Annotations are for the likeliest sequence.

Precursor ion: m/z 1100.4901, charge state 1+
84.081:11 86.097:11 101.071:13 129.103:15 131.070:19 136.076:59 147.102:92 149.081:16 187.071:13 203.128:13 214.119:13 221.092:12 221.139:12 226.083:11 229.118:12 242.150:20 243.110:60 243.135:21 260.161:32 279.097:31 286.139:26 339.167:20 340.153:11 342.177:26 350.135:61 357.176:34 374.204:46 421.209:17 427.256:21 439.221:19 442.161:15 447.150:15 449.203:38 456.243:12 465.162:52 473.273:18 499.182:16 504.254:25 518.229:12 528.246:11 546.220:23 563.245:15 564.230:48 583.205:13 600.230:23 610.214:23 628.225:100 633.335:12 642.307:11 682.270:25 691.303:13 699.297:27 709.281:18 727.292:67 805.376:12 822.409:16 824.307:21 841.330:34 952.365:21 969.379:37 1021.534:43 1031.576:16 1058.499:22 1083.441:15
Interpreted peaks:
imm L/I	86.097
imm Q	101.071
imm Y	136.076
y2-H2O	242.150
y2	260.161
b2	279.097
GEV internal	286.139
VNQ internal	342.177
YGE internal	350.135
y3	374.204
b3	442.161
YGEV internal	449.203
y4-NH3	456.243
DYGE internal	465.162
y4	473.273
b4	499.182
a5	600.230
b5-H2O	610.214
b5	628.225
y6-NH3	642.307
a6	699.297
b6-H2O	709.281
b6	727.292
y7-NH3	805.376
y7	822.409
b7-NH3	824.307
b7	841.330
b8-NH3	952.365
Interpretation: YDYGEVNQL
Probability correct: 99%
Mods: none; Precursor error: +0.6 ppm; Matched intensity: 52%; Bonds covered: 6 of 8; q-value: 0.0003; Residues whose order the peaks leave open: Y1-D2, Q8-L9

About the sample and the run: organism=Homo sapiens. Conditions of this sample: strain: HMy2.C1R transfected with HLA-B*40:02; material: B lymphoblastoid cells; extract: HLA class I-bound peptides (W6/32 immunoaffinity, acid elution). The peptides were analyzed without enzymatic digestion. For these measurements the instrument was Q Exactive and fragmentation was done by HCD.